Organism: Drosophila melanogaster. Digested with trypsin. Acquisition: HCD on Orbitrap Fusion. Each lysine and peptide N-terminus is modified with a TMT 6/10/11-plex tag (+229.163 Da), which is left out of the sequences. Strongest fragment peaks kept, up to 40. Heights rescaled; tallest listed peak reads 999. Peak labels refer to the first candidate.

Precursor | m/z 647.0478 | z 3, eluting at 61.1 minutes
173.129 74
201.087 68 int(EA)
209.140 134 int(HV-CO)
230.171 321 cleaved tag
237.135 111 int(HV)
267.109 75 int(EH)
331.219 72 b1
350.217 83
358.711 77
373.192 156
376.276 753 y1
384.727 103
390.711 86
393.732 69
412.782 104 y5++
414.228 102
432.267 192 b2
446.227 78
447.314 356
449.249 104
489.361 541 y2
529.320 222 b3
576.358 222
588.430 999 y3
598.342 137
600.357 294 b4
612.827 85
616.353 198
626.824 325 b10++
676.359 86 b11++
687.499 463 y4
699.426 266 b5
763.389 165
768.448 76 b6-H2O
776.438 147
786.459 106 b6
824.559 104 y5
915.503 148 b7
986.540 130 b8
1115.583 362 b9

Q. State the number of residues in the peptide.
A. Residue count: 14.

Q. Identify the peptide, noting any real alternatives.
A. TTPAVSEAEHVVIK
Confidence in the match: 99%
Probable co-eluting peptide: ALDSM[Oxidation]QASLEAEAK [z=3] - y2 447.314, y3 576.358, b4 616.353, b5 763.389, y5 776.438